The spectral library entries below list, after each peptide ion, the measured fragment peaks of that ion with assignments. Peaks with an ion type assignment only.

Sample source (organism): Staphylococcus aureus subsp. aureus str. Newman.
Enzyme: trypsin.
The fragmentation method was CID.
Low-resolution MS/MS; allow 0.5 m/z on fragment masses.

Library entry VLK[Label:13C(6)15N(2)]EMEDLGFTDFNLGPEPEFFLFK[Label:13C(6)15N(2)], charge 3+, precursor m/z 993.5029
Peak: 562.5, Intensity: 0.049 "y4"
Peak: 581.5, Intensity: 0.096 "y9^2 or a5"
Peak: 709.6, Intensity: 0.035 "y5"
Peak: 723.7, Intensity: 0.043 "y12^2"
Peak: 738.5, Intensity: 0.059 "b6"
Peak: 824.5, Intensity: 0.086 "b14^2"
Peak: 853.6, Intensity: 0.052 "b7"
Peak: 880.9, Intensity: 0.228 "b15^2"
Peak: 900.8, Intensity: 0.098 "b16-18^2"
Peak: 909.5, Intensity: 0.122 "b16^2"
Peak: 935.6, Intensity: 0.407 "y7"
Peak: 936.7, Intensity: 0.081 "y7 isotope"
Peak: 966.5, Intensity: 0.100 "b8"
Peak: 967.6, Intensity: 0.066 "b8 isotope"
Peak: 1022.7, Intensity: 0.037 "b18^2"
Peak: 1023.7, Intensity: 0.048 "b9"
Peak: 1161.7, Intensity: 0.559 "y9"
Peak: 1162.7, Intensity: 0.256 "y9 isotope"
Peak: 1185.9, Intensity: 0.054 "y20^2"
Peak: 1218.7, Intensity: 1.000 "y10"
Peak: 1219.8, Intensity: 0.405 "y10 isotope"
Peak: 1271.9, Intensity: 0.024 "b11"
Peak: 1315.8, Intensity: 0.024 "y22^2"
Peak: 1331.9, Intensity: 0.081 "y11"
Peak: 1332.8, Intensity: 0.034 "y11 isotope"
Peak: 1386.8, Intensity: 0.047 "b12"
Peak: 1446.0, Intensity: 0.045 "y12"
Peak: 1446.9, Intensity: 0.039 "y12 isotope"
Peak: 1533.8, Intensity: 0.028 "b13"
Peak: 1647.9, Intensity: 0.034 "b14"
Peak: 1761.1, Intensity: 0.070 "b15"
Peak: 1818.1, Intensity: 0.073 "b16"
Estimated confidence: very strong, 99%